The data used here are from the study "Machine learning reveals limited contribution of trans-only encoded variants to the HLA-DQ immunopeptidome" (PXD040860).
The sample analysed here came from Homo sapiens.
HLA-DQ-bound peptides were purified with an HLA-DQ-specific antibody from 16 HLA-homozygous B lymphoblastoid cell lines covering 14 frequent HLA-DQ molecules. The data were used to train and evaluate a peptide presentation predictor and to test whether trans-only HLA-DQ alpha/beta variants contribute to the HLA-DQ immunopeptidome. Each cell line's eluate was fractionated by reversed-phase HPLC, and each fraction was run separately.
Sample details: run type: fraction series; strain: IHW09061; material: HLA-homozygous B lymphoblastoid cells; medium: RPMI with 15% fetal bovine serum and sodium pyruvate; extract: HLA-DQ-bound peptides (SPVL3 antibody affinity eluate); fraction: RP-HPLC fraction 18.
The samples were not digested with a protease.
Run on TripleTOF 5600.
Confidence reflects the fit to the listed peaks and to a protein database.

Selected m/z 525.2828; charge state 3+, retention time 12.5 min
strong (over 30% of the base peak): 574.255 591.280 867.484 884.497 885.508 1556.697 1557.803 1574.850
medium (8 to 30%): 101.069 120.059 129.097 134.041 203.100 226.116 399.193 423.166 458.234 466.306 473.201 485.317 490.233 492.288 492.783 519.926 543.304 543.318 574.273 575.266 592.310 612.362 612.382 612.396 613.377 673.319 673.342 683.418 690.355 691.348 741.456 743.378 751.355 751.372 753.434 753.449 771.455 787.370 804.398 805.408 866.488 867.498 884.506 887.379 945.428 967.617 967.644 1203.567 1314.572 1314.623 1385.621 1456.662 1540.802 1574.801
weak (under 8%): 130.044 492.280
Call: (ac)-SLKLQASNVTNKND (confidence 0.99)
Mods: acetylation on the N-terminus; Theoretical neutral mass: 1572.8107 Da; Error: +10.0 ppm; Matched intensity: 39%; Bond coverage: 7 of 13; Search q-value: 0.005; Order not fixed by the main ion series: S1-Q5, N11-N13
Annotation:
* 134.041 = y1
* 490.233 = y4
* 591.280 = y5
* 690.355 = y6
* 804.398 = y7
* 612.362 = b5
* 683.418 = b6
* 884.497 = b8
* 492.280 = b9^2
* 473.201 = y4-NH3
* 574.255 = y5-NH3
* 673.319 = y6-NH3
* 787.370 = y7-NH3
* 945.428 = y9-NH3
* 466.306 = b4-H2O
* 753.434 = b7-NH3
* 866.488 = b8-H2O
* 867.484 = b8-NH3
* 101.069 = imm Q
* 575.266 = y5-NH3 M+1
* 885.508 = b8 M+1